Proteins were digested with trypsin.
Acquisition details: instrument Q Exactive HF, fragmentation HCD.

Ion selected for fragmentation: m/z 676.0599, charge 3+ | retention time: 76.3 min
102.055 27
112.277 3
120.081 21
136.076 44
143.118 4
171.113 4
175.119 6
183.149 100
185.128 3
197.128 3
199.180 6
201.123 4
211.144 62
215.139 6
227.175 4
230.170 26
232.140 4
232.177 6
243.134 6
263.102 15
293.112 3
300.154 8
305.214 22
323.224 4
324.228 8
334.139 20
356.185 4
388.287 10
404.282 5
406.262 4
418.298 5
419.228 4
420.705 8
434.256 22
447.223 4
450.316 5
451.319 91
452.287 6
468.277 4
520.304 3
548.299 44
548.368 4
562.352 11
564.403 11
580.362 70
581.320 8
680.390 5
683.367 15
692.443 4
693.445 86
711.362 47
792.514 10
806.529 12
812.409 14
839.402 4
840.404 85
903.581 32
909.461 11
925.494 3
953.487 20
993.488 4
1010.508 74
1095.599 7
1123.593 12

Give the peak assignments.
451.319	y1 +K[TMTpro]
580.362	y2 +E
693.445	y3 +I
806.529	y4 +I
903.581	y5 +P
434.256	b1 +[TMTpro]-E
548.299	b2 +N
711.362	b3 +Y
840.404	b4 +E
953.487	b5 +L
1010.508	b6 +G
1123.593	b7 +L
562.352	y2-H2O
993.488	b6-NH3
406.262	a1
520.304	a2
683.367	a3
812.409	a4
925.494	a5
1095.599	a7
143.118	int(LG-CO)
171.113	int(LG)
183.149	int(LP-CO)
199.180	int(II-CO)
211.144	int(LP)
215.139	int(EL-CO)
227.175	int(II)
243.134	int(EL)
293.112	int(YE)
300.154	int(ELG)
324.228	int(LPI)
102.055	Imm-E
136.076	Imm-Y
305.214	cleaved tag

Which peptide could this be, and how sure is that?
[TMTpro]-ENYELGLPIIEK[TMTpro]
Confidence: 99%

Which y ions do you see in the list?
y1, y2, y3, y4 and y5.

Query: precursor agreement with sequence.
The calculated value is m/z 676.0621, and the resulting error is -3.2 ppm.

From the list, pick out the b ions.
b1, b2, b3, b4, b5, b6 and b7.